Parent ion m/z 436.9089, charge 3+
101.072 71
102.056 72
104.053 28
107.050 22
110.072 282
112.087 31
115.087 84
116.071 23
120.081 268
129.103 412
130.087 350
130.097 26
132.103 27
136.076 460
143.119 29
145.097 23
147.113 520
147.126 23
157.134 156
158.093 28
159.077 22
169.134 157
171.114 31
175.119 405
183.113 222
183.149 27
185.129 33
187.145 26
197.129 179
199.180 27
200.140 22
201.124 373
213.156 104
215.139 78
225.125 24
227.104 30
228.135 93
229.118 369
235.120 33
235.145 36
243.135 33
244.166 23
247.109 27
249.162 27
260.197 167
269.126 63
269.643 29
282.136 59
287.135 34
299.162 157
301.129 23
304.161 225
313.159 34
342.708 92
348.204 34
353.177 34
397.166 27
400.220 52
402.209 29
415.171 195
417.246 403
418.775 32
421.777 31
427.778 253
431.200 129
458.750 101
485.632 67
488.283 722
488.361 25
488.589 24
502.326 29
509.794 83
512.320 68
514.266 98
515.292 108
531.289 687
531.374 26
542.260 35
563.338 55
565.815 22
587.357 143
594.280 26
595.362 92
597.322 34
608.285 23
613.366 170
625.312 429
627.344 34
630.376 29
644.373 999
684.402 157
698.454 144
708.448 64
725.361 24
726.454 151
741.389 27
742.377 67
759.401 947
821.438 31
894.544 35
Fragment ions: 102.056 immonium E; 110.072 immonium H; 112.087 immonium R-NH3; 136.076 immonium Y; 158.093 y1-NH3; 175.119 y1; 287.135 y2-NH3; 304.161 y2; 313.159 b5++; 342.708 y6++; 348.204 internal HPL; 353.177 b6-NH3++; 397.166 b3-H2O; 400.220 y3-NH3; 402.209 b7-H2O++; 415.171 b3; 417.246 y3; 488.283 y4; 587.357 y5; 608.285 b5-NH3; 625.312 b5; 684.402 y6; 821.438 b7; 894.544 y8
Ranking: {"NYHPLPVALER": "confident, 99%"}
PTMs: none | Chemical formula: C60H93N17O16 | Calculated monoisotopic mass: 1307.6986 Da | Precursor mass error: +4.8 ppm | Matched intensity: 30% | Source protein: Ornithine aminotransferase, mitochondrial (Oat, P29758) | Organism: Mus musculus | Neutral mass: 1307.705 Da | Cleavage: one end was not made by the enzyme | Order not shown by the fragments: N1-H3, P4-L5

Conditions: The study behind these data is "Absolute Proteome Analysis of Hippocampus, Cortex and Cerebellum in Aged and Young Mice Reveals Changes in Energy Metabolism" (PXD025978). Sample species: Mus musculus. Experimental condition: strain: C57BL/10J; extract: SDS lysate, MED FASP LysC and trypsin digest. Proteins were proteolysed with trypsin. MS2 spectra: HCD, acquired on Q Exactive HF.